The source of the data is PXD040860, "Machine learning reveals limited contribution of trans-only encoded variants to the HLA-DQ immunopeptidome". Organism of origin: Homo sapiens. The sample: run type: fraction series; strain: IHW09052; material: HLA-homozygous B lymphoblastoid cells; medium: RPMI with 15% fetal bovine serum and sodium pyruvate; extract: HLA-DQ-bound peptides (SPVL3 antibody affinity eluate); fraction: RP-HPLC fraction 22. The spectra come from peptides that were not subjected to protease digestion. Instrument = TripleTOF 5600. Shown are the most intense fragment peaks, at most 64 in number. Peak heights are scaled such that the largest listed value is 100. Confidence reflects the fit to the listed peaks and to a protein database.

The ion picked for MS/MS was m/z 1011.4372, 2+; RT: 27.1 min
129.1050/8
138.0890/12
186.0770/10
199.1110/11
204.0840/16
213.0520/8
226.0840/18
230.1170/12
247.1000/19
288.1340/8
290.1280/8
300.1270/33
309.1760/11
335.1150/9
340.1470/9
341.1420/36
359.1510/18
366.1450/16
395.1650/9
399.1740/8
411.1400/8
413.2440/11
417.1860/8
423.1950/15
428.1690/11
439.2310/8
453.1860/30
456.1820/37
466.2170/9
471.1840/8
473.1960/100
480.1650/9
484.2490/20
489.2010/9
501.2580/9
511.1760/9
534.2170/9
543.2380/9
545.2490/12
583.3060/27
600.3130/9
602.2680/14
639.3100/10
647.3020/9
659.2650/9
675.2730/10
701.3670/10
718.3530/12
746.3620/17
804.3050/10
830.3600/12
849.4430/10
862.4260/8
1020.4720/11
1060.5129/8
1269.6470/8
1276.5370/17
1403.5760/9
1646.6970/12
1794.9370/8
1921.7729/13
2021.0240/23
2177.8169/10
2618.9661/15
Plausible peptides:
#1 YPSDIAVEWESSGQPENN | 60%
Measured neutral mass: 2020.860 Da
Peak annotations: 247.1000 (y2) | 473.1960 (y4) | 647.3020 (b6) | 746.3620 (b7)